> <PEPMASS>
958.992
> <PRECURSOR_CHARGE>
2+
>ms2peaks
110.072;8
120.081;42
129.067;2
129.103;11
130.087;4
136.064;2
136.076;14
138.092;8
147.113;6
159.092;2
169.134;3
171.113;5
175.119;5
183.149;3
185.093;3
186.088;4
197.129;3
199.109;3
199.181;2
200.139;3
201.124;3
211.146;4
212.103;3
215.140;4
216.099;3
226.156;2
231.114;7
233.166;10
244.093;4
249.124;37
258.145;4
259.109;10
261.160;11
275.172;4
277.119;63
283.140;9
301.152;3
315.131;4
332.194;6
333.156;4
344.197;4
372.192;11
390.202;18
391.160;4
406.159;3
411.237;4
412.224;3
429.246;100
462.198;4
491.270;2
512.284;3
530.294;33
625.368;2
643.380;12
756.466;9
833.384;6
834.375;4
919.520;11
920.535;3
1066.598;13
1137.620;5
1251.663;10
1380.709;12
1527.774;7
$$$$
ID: EFLFENAFYILTPGQK
How sure: almost certain
Mods: none
Molecular formula: C93H133N19O25
Explained intensity: 87%
Backbone bonds with an ion: 14 of 15
Taxon: Bacillus subtilis
Observed mass: 1915.969 Da
Order taken from the database: E1-F2
Fragment annotation:
429.246 y4
277.119 b2
120.081 imm(F)
249.124 a2
530.294 y5
390.202 b3
136.076 imm(Y)
1066.598 y9
643.380 y6
1380.709 y12
372.192 b3-H2O
129.103 y1-H2O
261.160 internal FL
919.520 y8
259.109 b2-H2O
233.166 internal FL-CO
1251.663 y11
283.140 internal PGQ
756.466 y7
1527.774 y13
147.113 y1
833.384 b7-H2O
332.194 y3
1137.620 y10
171.113 internal TP-CO
215.140 internal LT
258.145 y2-NH3
130.087 y1-NH3
462.198 internal FENA
411.237 y4-H2O
391.160 internal FEN
244.093 internal EN
186.088 internal NA
315.131 internal ENA
834.375 b7-NH3
275.172 y2
333.156 internal NAF
412.224 y4-NH3
197.129 internal LT-H2O
199.109 internal TP
512.284 y5-H2O
216.099 internal EN-CO
625.368 y6-H2O

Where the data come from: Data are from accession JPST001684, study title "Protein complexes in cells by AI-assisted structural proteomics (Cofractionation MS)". The origin of the sample is Bacillus subtilis subsp. subtilis str. 168. Experimental condition: strain: 168. Proteolytic enzyme: trypsin. Mass spectrometer: Q Exactive.